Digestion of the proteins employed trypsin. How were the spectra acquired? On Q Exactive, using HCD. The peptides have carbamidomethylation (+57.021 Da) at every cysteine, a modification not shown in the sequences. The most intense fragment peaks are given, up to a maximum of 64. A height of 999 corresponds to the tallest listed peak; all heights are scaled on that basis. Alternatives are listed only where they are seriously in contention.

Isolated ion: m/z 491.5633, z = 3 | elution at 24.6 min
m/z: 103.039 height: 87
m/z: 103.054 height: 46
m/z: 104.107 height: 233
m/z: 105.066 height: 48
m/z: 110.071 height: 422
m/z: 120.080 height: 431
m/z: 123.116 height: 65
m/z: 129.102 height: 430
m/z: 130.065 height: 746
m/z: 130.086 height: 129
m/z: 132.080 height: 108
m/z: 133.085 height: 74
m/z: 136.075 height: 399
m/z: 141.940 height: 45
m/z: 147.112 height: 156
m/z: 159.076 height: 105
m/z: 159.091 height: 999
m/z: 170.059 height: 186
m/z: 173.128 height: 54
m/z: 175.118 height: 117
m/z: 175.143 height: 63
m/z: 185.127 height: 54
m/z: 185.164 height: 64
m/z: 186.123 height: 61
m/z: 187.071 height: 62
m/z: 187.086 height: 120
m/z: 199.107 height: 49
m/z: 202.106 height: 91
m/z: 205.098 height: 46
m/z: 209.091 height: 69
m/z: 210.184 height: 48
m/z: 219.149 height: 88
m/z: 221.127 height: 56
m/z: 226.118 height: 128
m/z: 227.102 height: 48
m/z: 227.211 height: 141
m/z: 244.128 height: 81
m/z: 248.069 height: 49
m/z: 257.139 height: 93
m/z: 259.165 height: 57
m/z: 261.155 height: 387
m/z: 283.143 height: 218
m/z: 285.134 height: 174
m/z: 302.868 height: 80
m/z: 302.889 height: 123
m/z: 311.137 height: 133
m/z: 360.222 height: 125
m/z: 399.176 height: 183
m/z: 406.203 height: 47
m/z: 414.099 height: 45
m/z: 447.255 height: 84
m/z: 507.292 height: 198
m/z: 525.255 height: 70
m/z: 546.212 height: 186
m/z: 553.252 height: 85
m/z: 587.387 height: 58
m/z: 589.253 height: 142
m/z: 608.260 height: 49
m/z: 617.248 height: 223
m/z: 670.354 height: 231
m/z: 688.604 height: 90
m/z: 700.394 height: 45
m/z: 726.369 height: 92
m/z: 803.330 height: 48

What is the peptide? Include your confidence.
- HFGGM[Oxidation]AWYFVNK | 0.99

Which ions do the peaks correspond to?
imm H (110.071) | imm F (120.080) | y1-H2O (129.102) | y1-NH3 (130.086) | imm Y (136.075) | y1 (147.112) | imm W (159.091) | int. FG (205.098) | y2-NH3 (244.128) | a2 (257.139) | y2 (261.155) | int. YF-CO (283.143) | b2 (285.134) | int. YF (311.137) | y3 (360.222) | b4 (399.176) | y4 (507.292) | b5 (546.212) | b6-CH4SO (553.252) | a6 (589.253) | b6 (617.248) | y5 (670.354) | b7 (803.330)

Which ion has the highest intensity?
What appears at m/z 159.091 is imm W, namely the immonium ion of tryptophan.

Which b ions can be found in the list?
b2, b4, b5, b6 and b7.

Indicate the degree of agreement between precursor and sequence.
Error in ppm: -1.8 (calculated m/z 491.5642).